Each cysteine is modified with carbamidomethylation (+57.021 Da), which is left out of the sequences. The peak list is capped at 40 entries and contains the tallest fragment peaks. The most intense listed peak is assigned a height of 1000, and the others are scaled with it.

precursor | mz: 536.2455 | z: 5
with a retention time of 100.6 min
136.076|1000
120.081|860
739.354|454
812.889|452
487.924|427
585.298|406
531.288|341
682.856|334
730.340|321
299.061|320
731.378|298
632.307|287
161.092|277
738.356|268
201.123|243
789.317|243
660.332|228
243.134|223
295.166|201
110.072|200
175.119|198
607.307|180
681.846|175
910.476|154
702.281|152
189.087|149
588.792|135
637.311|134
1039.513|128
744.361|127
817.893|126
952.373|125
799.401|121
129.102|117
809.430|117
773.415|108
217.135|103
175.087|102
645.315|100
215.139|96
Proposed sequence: TSGEHTNYYFDVSHEHLEGALDR
Probability: 0.99
Calculated monoisotopic mass: 2676.1841 Da
Precursor error: +2.6 ppm
Cleavages seen: 12 of 22
Precursor neutral mass: 2676.191 Da
Order not shown by the fragments: T1-S2, G3-Y9, G19-D22
Identified fragments:
ion	m/z
y1	175.119
y5	531.288
y6	660.332
y7	773.415
y8	910.476
y9	1039.513
y10++	588.792
y11++	632.307
y12++	681.846
y13++	739.354
y14++	812.889
b2	189.087
a2	161.092
int LE-CO	215.139
int LE	243.134
Imm-H	110.072
Imm-F	120.081
Imm-Y	136.076

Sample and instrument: Biological source: Homo sapiens. Sample details: material: prostate tissue, FFPE radical prostatectomy; extract: whole cell protein extract, FASP digest; method: super-SILAC spike-in, SAX fractionation, Q Exactive. The experiment used HCD for fragmentation.